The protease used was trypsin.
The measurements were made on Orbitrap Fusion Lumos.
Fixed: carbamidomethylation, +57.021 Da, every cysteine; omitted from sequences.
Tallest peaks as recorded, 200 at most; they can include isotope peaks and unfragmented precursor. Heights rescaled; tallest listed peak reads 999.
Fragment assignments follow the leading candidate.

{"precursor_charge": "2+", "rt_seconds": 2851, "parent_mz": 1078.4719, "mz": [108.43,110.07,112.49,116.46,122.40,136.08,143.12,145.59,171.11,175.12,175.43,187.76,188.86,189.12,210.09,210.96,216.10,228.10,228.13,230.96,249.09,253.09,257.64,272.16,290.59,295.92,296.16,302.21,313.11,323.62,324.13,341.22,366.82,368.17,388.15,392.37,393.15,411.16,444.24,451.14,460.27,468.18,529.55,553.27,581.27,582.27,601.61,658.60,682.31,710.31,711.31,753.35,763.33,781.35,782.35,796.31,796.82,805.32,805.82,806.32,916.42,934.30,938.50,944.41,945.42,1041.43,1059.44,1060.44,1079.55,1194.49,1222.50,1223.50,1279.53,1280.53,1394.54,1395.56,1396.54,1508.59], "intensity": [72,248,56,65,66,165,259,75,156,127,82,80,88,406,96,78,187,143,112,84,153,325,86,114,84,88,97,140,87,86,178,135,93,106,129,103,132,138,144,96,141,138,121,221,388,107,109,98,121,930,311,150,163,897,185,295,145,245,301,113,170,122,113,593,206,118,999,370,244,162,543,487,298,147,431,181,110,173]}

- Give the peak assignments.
  immonium H (110.07), immonium Y (136.08), y2-H2O (171.11), y2 (189.12), int(NT) (216.10), int(GLG) (228.13), b2 (253.09), int(TGL) (272.16), y3 (302.21), b3 (324.13), y4-H2O (341.22), int(GDNT) (388.15), b4-H2O (393.15), b4 (411.16), int(DYGD) (451.14), y5 (460.27), b5 (468.18), a6 (553.27), b6 (581.27), b6+i (582.27), a7 (682.31), b7 (710.31), b7+i (711.31), a8 (753.35), b8-H2O (763.33), b8 (781.35), b8+i (782.35), b15-H2O²⁺ (796.31), b15-H2O²⁺+i (796.82), b15²⁺ (805.32), b15²⁺+i (805.82), b15²⁺+2i (806.32), a9 (916.42), b9 (944.41), b9+i (945.42), b10-H2O (1041.43), b10 (1059.44), b10+i (1060.44), b11 (1222.50), b11+i (1223.50), b12 (1279.53), b12+i (1280.53), b13 (1394.54), b13+i (1395.56), b14 (1508.59)

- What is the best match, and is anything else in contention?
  {"HDASGLEAYDYGDNTSTGLGL": 0.99}

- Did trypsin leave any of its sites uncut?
  Zero missed sites.

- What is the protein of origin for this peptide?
  SusC/RagA family protein (CLI71_09515, A0A2A6EE41), residues 459 to 479; the same sequence is also encoded elsewhere (other genes: 1).